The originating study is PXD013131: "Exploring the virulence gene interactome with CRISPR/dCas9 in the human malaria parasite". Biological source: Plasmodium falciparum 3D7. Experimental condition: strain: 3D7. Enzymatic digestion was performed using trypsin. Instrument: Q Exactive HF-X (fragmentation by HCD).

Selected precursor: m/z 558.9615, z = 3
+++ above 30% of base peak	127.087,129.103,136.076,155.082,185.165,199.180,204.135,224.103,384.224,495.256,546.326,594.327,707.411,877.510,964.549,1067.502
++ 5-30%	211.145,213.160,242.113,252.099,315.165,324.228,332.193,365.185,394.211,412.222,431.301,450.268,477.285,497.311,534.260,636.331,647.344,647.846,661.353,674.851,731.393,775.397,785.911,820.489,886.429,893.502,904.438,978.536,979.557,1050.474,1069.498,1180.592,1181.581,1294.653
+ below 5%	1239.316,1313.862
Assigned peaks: 129.103 is y(1)-H2O; 136.076 is immonium Y; 252.099 is b(3)-NH3; 324.228 is int. PLI; 365.185 is b(4)-NH3; 431.301 is y(4); 477.285 is b(5)-H2O; 534.260 is y(9)(2+); 546.326 is y(5); 647.344 is y(11)(2+); 647.846 is y(11)(2+) M+1; 661.353 is y(6); 775.397 is y(7); 886.429 is y(8)-H2O; 904.438 is y(8); 1050.474 is y(9)-NH3; 1067.502 is y(9); 1180.592 is y(10)
Top hit: NGPLIIYENDN(+0.98)GVKK
Probability correct: 0.99
Could also be: -
PTMs: deamidation on N11
Formula: C74H119N19O25
Precursor mass error: +0.1 ppm
Bond coverage: 8 of 14
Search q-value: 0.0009
Source protein: Large ribosomal subunit protein uL4 (PF3D7_0507100, Q8I431)
Precursor neutral mass: 1673.863 Da
Residues whose order the peaks leave open: N1-L4, G12-K15